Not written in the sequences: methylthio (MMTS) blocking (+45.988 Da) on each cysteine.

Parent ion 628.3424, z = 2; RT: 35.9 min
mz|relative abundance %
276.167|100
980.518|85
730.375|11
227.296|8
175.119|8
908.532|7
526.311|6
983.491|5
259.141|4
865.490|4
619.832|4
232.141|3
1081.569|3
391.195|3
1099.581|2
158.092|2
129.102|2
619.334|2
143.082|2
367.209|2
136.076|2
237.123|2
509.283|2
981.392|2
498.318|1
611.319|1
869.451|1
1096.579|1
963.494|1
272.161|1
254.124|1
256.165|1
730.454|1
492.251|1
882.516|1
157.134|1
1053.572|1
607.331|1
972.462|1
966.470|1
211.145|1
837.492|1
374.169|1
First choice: AALNRPLEDTR (very strong, 99%)
Mods: none; Elemental formula: C52H90N18O18; Monoisotopic mass: 1254.6680 Da; Mass error: +1.7 ppm; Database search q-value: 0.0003; Order not shown by the fragments: N4-R5, P6-E8
Fragment ions: 175.119 [y1]; 276.167 [y2]; 391.195 [y3]; 730.375 [y6]; 143.082 [b2]; 256.165 [b3]; 526.311 [b5]; 865.490 [b8]; 980.518 [b9]; 1081.569 [b10]; 158.092 [y1-NH3]; 259.141 [y2-NH3]; 374.169 [y3-NH3]; 869.451 [y7-NH3]; 983.491 [y8-NH3]; 492.251 [y8-NH3++]; 1096.579 [y9-NH3]; 509.283 [b5-NH3]; 963.494 [b9-NH3]; 498.318 [a5]; 837.492 [a8]; 1053.572 [a10]; 619.334 [parent-H2O++]; 619.832 [parent-NH3++]; 211.145 [internal PL]

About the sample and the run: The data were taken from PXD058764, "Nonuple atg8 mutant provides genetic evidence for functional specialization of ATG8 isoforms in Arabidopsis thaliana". Source organism: Arabidopsis thaliana. Sample conditions: strain: Col-0; material: seedlings, 7-day-old; extract: streptavidin pull-down of biotinylated proteins, on-bead trypsin digest. The sample was digested using trypsin. Spectra from Orbitrap Exploris 480, fragmentation method HCD.